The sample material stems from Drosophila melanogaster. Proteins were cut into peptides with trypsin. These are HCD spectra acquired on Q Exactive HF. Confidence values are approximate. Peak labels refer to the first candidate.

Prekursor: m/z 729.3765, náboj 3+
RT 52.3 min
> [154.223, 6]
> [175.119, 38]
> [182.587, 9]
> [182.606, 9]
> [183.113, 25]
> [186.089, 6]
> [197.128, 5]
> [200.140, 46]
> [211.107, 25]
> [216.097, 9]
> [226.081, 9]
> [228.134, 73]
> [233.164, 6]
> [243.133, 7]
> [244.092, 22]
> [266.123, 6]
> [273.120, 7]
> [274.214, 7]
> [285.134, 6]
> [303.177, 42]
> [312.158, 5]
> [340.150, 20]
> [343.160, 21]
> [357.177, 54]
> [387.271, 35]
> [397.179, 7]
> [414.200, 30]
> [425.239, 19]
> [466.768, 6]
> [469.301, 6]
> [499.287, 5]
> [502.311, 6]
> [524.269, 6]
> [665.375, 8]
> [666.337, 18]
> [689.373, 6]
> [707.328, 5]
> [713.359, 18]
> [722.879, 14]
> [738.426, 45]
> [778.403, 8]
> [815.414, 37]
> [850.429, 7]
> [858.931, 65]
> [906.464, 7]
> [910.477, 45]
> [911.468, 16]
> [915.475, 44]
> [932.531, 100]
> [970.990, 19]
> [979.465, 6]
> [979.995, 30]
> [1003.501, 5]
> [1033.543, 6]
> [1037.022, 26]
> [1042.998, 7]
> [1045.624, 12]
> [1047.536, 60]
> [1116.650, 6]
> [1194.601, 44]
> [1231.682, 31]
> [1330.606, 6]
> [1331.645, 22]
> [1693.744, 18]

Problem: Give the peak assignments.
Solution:
- 175.12: y1 +R
- 387.27: y3 +VL
- 738.43: y6 +HVD
- 910.48: y8 +GD
- 1047.54: y9 +H
- 524.27: y9^2
- 1194.60: y10 +F
- 666.34: y11^2 +H
- 722.88: y12^2 +I
- 815.41: y14^2 +GQ
- 858.93: y15^2 +S
- 915.48: y16^2 +L
- 980.00: y17^2 +E
- 1037.02: y18^2 +N
- 228.13: b2 +IN
- 357.18: b3 +E
- 906.46: y16-18^2
- 970.99: y17-18^2
- 211.11: b2-17
- 340.15: b3-17
- 200.14: a2
- 186.09: internal-GQ
- 216.10: internal-NE-28
- 226.08: internal-NE-18
- 243.13: internal-EL
- 244.09: internal-NE
- 273.12: internal-SGQ
- 285.13: internal-HF

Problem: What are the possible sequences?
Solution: INELSGQIHFHGDHVDVLR - near certain, 99%

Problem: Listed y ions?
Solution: y1, y3, y6, y8, y9, y10, y11, y12, y14, y15, y16, y17 and y18.

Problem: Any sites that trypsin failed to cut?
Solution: Zero.

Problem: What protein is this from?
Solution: Large ribosomal subunit protein mL49 (mRpL49, Q9VYI3), residues 153 to 171.